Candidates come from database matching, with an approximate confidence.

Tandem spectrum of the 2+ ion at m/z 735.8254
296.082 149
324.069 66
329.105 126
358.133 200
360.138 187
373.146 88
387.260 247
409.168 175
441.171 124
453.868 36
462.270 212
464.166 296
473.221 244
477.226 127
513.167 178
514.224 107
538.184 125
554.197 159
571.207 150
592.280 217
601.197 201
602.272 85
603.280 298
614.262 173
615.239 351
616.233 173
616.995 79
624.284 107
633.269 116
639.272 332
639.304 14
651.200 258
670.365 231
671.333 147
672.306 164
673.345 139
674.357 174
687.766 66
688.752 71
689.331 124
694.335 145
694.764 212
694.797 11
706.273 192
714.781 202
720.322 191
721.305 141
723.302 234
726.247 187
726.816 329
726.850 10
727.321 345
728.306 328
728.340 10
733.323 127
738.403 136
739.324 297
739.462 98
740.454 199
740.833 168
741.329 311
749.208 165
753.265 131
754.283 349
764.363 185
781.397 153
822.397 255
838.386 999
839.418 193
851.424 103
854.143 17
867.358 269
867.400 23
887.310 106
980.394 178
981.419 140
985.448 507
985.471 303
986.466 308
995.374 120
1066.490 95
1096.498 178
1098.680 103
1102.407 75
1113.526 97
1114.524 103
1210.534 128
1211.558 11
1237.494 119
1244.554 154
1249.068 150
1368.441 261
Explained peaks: {"739.32": "y6", "838.39": "y7", "985.47": "y8", "1113.53": "y9", "358.13": "b3", "633.27": "b5", "721.31": "y6-H2O", "1096.50": "y9-NH3", "616.23": "b5-NH3", "726.82": "parent-H2O++", "727.32": "parent-NH3++", "986.47": "y8 isotope", "1114.52": "y9 isotope"}
Likeliest peptide: [+57.0215]-GNEQFVDNSFEK, probability 0.30

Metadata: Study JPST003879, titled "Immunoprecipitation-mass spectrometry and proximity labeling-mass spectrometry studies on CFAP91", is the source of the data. Species of origin: Mus musculus. Sample details: method: nanoLC-MS/MS, timsTOF Pro. The digest was prepared with trypsin.